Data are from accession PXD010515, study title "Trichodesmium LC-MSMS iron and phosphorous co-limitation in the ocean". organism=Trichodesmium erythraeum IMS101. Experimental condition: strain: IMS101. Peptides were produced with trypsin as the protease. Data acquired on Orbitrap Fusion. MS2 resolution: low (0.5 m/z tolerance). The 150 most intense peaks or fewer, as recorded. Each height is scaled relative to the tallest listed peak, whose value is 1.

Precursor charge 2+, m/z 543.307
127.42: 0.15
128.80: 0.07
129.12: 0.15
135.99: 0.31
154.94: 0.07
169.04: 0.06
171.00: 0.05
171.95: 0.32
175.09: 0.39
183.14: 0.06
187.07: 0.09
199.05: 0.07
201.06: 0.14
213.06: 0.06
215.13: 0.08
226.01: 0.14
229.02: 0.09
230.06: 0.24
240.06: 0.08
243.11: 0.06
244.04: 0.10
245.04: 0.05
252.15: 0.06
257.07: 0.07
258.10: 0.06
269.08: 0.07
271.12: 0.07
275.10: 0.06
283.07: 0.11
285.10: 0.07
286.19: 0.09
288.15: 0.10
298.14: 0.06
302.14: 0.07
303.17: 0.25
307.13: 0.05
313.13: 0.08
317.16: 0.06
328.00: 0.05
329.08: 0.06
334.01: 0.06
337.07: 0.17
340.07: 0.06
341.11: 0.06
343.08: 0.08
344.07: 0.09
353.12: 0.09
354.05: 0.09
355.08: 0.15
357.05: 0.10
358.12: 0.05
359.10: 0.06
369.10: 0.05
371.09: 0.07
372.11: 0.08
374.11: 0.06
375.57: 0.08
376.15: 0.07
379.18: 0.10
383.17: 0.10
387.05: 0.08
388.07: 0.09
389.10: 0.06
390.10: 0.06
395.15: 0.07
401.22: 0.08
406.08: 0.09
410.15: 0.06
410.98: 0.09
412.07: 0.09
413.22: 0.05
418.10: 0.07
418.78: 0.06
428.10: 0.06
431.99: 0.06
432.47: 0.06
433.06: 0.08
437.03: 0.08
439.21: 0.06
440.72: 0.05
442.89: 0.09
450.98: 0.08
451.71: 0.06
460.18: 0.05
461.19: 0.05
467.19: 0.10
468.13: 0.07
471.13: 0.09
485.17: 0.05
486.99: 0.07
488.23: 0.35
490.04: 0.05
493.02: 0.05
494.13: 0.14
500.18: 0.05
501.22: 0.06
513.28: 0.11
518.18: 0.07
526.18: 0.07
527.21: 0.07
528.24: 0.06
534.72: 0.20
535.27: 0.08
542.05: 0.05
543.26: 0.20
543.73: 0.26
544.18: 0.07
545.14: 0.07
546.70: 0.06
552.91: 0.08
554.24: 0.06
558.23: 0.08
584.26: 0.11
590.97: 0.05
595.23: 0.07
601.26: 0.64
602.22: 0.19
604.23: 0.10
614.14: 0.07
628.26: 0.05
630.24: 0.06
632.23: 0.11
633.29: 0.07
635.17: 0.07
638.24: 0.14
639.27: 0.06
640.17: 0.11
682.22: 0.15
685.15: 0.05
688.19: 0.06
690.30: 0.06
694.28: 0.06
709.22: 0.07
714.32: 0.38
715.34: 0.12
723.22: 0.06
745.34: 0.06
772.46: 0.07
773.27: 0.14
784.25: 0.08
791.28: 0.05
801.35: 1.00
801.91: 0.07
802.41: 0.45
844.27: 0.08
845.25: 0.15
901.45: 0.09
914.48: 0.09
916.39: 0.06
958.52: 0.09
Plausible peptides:
  GNISLLNQAR (98%)
Mods: none | Matched intensity: 30% | Cleavages seen: 7 of 9 | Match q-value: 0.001 | Protein's organism: Trichodesmium erythraeum | Order not fixed by the main ion series: G1-N2, Q8-A9
Matched peaks: 801.35 = y7+, 601.26 = y5+, 175.09 = y1+, 714.32 = y6+, 488.23 = y4+, 171.95 = b2+, 602.22 = y5+ iso1, 355.08 = b4-NH3+, 715.34 = y6+ iso1, 584.26 = y5-NH3+, 467.19 = b5-H2O+, 471.13 = y4-NH3+, 344.07 = a4+, 914.48 = y8+, 354.05 = b4-H2O+, 229.02 = y2-NH3+, 372.11 = b4+, 401.22 = y7++, 285.10 = b3+, 154.94 = b2-NH3+, 257.07 = a3+, 374.11 = y3+, 694.28 = b7-H2O+, 485.17 = b5+